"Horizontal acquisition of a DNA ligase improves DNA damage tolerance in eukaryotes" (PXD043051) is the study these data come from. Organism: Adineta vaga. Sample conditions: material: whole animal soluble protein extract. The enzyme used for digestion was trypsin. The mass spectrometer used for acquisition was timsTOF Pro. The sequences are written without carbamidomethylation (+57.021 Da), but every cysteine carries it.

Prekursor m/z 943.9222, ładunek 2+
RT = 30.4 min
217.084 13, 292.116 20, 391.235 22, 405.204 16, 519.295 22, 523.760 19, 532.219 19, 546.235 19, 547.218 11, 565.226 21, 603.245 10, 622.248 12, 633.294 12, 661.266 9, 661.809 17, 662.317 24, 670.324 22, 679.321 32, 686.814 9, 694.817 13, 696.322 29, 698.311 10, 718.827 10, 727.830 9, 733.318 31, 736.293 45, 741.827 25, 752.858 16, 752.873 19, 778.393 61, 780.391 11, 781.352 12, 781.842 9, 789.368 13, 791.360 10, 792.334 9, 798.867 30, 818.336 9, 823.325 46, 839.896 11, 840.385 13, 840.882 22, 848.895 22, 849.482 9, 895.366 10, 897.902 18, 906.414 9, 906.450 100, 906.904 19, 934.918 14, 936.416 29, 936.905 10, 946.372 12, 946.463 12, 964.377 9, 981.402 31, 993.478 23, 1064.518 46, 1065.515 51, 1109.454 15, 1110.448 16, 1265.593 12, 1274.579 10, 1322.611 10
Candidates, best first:
* KYVQCVQSASNGCITDG [very strong, 99%]
Theoretical neutral mass: 1885.8298 Da | Intensity explained: 67% | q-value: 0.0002 | Neutral mass: 1885.830 Da
Labelled peaks: y(3) at 292.116 | y(4) at 405.204 | y(5) at 565.226 | y(6) at 622.248 | y(7) at 736.293 | y(8) at 823.325 | y(10) at 981.402 | y(11) at 1109.454 | b(3) at 391.235 | b(4) at 519.295 | b(5) at 679.321 | b(6) at 778.393 | b(7) at 906.450 | b(8) at 993.478 | b(9) at 1064.518 | b(11) at 1265.593 | b(11)++ at 633.294 | b(12) at 1322.611 | b(12)++ at 661.809 | b(13)++ at 741.827 | b(15)++ at 848.895 | b(16)++ at 906.414 | y(5)-H2O at 547.218 | y(10)-NH3 at 964.377 | b(9)-H2O++ at 523.760 | b(13)-NH3++ at 733.318 | b(14)-H2O++ at 789.368 | b(15)-H2O++ at 839.896 | b(15)-NH3++ at 840.385 | b(16)-NH3++ at 897.902 | p-H2O++ at 934.918 | internal-TD at 217.084 | b(15)-NH3++ isotope at 840.882 | b(9) isotope at 1065.515 | y(11) isotope at 1110.448